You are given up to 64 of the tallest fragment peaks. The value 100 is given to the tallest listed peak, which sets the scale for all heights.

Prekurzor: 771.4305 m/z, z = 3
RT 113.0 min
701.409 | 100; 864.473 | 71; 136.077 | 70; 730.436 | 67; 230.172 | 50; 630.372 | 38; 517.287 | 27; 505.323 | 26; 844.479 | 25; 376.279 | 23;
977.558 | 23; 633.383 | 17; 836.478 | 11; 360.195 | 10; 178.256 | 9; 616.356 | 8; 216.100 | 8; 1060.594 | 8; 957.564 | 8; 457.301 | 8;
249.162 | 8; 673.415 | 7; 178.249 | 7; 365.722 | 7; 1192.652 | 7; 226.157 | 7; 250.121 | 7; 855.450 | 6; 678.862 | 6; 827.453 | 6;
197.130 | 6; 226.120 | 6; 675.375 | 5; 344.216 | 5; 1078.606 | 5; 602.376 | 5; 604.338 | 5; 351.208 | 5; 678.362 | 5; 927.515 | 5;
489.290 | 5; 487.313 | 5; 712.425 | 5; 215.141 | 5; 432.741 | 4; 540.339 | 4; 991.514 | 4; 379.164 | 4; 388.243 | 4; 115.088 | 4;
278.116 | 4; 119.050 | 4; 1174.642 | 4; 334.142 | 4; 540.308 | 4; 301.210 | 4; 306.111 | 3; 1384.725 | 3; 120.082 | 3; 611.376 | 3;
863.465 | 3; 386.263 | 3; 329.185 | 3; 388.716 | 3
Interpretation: (tmt)-ASELAYLTNYLNPQEK(tmt) (near certain)
Formula: C99[13C]8H168N22[15N]2O32 | Theoretical neutral mass: 2311.2466 Da | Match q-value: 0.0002 | Protein: DEAD/DEAH box helicase domain protein (Dhaf_3073, B8G035) | Residues: 270-285 | Species: Desulfitobacterium hafniense
Peak labels: 701.409 [b5]; 864.473 [b6]; 136.077 [Y immonium]; 730.436 [y4]; 230.172 [intact tag]; 630.372 [b4]; 517.287 [b3]; 505.323 [y2]; 844.479 [y5]; 376.279 [y1]; 977.558 [b7]; 633.383 [y3]; 836.478 [a6]; 616.356 [y3-NH3]; 216.100 [int. TN]; 1060.594 [b8-H2O]; 957.564 [y6]; 673.415 [a5]; 365.722 [y4++]; 1192.652 [b9]; 250.121 [int. NY-CO]; 827.453 [y5-NH3]; 197.130 [int. LT-H2O]; 226.120 [int. PQ]; 1078.606 [b8]; 602.376 [a4]; 489.290 [a3]; 487.313 [y2-H2O]; 712.425 [y4-H2O]; 215.141 [int. LT]; 379.164 [int. TNY]; 388.243 [b2]; 278.116 [int. NY]; 1174.642 [b9-H2O]; 301.210 [b1]; 329.185 [int. LTN]

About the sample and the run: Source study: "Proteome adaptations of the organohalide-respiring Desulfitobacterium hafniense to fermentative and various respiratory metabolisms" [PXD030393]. The sample derives from Desulfitobacterium hafniense DCB-2. Sample details: strain: DCB-2; material: cells; extract: OFF-Gel peptide fraction; fraction: 02. Proteolysis was carried out with trypsin. MS instrument: Orbitrap Fusion Lumos | fragmentation: HCD.